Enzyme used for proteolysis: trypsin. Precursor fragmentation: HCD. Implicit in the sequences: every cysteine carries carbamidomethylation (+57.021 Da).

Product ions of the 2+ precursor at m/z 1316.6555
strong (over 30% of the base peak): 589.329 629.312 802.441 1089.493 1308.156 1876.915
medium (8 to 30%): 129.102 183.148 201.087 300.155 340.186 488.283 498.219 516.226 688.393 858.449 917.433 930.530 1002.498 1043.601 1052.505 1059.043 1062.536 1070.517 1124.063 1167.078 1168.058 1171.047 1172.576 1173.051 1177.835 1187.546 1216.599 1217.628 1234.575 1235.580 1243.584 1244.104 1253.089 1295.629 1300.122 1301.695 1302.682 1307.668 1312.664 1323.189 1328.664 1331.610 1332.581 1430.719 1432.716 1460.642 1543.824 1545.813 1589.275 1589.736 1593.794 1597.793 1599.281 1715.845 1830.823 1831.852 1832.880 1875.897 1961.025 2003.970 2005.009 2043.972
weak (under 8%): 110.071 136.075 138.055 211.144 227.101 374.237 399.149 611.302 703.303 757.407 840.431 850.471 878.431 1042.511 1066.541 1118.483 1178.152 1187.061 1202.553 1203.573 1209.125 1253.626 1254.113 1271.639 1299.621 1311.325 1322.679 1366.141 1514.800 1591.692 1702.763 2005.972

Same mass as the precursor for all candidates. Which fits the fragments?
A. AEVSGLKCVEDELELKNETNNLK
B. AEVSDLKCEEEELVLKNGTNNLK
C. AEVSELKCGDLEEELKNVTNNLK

C

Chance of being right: 0.99
Fragment assignments:
374.237,y3
488.283,y4
589.329,y5
688.393,y6
802.441,y7
930.530,y8
1043.601,y9
1301.695,y11
1430.719,y12
1543.824,y13
1715.845,y15
858.449,y15 2+
1875.897,y16
2003.970,y17
1002.498,y17 2+
1059.043,y18 2+
1167.078,y20 2+
1216.599,y21 2+
201.087,b2
300.155,b3
516.226,b5
629.312,b6
757.407,b7
917.433,b8
1089.493,b10
1202.553,b11
1331.610,b12
1460.642,b13
1702.763,b15
2043.972,b18
1187.061,b21 2+
1243.584,b22 2+
129.102,y1-H2O
498.219,b5-H2O
611.302,b6-H2O
1234.575,b22-H2O 2+
1307.668,prec-H2O 2+
1308.156,prec-NH3 2+
1876.915,y16 13C